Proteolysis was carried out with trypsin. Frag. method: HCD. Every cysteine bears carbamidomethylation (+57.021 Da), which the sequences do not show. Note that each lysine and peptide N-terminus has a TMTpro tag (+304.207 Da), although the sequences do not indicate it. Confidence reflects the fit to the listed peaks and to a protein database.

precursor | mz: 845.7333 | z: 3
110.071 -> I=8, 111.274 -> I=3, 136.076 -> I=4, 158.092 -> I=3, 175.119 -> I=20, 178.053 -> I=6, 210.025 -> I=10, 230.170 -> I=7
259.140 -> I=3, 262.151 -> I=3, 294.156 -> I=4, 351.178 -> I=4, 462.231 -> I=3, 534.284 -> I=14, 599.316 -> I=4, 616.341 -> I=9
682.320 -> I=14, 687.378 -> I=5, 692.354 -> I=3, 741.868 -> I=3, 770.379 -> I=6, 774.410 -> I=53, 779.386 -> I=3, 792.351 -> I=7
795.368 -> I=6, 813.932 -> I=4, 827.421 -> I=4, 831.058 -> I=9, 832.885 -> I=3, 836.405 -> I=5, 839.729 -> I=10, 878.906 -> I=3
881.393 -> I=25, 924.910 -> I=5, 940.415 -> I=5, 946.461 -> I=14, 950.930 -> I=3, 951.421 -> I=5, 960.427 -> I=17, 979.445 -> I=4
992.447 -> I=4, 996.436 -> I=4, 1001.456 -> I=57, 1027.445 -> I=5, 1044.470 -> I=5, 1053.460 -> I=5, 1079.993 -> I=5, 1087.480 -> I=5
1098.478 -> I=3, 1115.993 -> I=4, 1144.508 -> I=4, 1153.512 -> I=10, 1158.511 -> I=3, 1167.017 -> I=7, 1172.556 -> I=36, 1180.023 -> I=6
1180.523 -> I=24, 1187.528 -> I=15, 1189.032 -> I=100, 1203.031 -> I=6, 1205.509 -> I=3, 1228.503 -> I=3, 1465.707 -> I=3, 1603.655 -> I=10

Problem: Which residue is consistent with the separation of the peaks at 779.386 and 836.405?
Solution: For a gap of 57.019, the match is glycine (G), with residue mass 57.021.

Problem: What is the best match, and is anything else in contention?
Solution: GGDTGSGCGPGRPEGDSAPAATTR
Assignment confidence: 0.99

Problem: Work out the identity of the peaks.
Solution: 158.092 (y1-NH3), 175.119 (y1), 259.140 (y2-NH3), 534.284 (b3), 599.316 (y6-NH3), 616.341 (y6), 682.320 (b12++), 687.378 (y7), 692.354 (b5), 741.868 (y15++), 770.379 (y16++), 774.410 (y8), 779.386 (b6), 795.368 (b14++), 836.405 (b7), 839.729 (p-H2O+++), 878.906 (y18++), 881.393 (b16++), 924.910 (b17++), 946.461 (y10), 950.930 (y20++), 951.421 (b18-H2O++), 960.427 (b18++), 992.447 (y21-H2O++), 996.436 (b8), 1001.456 (y21++), 1044.470 (b20++), 1053.460 (b9), 1079.993 (b21++), 1087.480 (y23++), 1172.556 (y12), 1465.707 (y15-NH3)

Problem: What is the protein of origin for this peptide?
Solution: VCP nuclear cofactor family member 1 (Vcf1, A2A6P4, Mus musculus), residues 5 to 28.

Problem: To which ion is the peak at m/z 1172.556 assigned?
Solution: The peak at m/z 1172.556 is y12: the last 12 residues (PEGDSAPAATTR), charge 1+.